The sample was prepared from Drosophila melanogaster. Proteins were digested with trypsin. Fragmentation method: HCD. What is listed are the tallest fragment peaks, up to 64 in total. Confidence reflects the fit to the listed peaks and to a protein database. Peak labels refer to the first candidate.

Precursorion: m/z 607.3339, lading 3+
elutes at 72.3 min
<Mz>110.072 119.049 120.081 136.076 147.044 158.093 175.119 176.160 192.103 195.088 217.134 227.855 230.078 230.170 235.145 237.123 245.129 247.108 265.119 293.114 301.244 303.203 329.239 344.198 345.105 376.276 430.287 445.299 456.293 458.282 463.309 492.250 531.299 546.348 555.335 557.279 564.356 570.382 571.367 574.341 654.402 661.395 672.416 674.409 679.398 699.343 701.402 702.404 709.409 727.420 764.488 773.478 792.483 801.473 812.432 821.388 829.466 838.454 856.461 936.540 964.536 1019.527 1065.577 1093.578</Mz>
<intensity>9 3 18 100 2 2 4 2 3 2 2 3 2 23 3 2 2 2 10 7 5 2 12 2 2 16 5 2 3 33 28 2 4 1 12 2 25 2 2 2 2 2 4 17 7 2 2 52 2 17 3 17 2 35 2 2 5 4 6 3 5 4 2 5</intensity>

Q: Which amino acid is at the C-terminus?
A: Lysine (K).

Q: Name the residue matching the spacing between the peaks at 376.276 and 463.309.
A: The distance between the peaks is 87.033, which fits the residue mass of serine (S), 87.032.

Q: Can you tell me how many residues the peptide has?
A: Peptide length = 11 residues.

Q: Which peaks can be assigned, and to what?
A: 376.276 -> y1 +K(+229.16), 463.309 -> y2 +S, 564.356 -> y3 +T, 727.420 -> y4 +Y, 856.461 -> y5 +E, 1019.527 -> y6 +Y, 329.239 -> b1 +(+229.16)-V, 458.282 -> b2 +E, 555.335 -> b3 +P, 702.404 -> b4 +F, 801.473 -> b5 +V, 964.536 -> b6 +Y, 1093.578 -> b7 +E, 445.299 -> y2-H2O, 546.348 -> y3-H2O, 709.409 -> y4-H2O, 838.454 -> y5-H2O, 301.244 -> a1, 430.287 -> a2, 674.409 -> a4, 773.478 -> a5, 936.540 -> a6, 1065.577 -> a7, 217.134 -> internal PF-CO, 237.123 -> internal YT-CO, 245.129 -> internal PF, 247.108 -> internal YT-H2O, 265.119 -> internal YT, 293.114 -> internal YE, 344.198 -> internal PFV, 120.081 -> F immonium, 136.076 -> Y immonium, 230.170 -> whole tag

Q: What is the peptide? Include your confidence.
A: (+229.16)-VEPFVYEYTSK(+229.16) 99%